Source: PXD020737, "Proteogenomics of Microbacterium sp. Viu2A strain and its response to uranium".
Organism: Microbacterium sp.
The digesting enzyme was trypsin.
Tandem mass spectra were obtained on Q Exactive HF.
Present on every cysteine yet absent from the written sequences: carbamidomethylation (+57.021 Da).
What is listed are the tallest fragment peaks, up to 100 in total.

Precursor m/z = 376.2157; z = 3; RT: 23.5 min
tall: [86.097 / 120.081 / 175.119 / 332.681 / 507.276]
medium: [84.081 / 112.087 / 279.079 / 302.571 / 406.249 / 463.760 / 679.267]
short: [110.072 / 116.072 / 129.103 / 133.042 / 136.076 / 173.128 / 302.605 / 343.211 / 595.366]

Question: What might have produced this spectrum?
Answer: LSDAQLRPAR [almost certain, 99%]

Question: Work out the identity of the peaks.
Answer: imm(L/I) = 86.097 | imm(R-NH3) = 112.087 | a2 = 173.128 | y1 = 175.119 | y3 = 343.211 | y7 2+ = 406.249 | y8 2+ = 463.760 | y9 2+ = 507.276 | y5-NH3 = 595.366

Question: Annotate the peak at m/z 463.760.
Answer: It is y8 2+ at m/z 463.760: the last 8 residues (DAQLRPAR), charge 2+.

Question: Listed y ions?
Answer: y1, y3, y7, y8 and y9.

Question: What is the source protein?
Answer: Type III polyketide synthase (F6W70_10485, A0AAD3X665, Microbacterium maritypicum), residues 315 to 324; the same sequence is also encoded elsewhere (other genes: 1).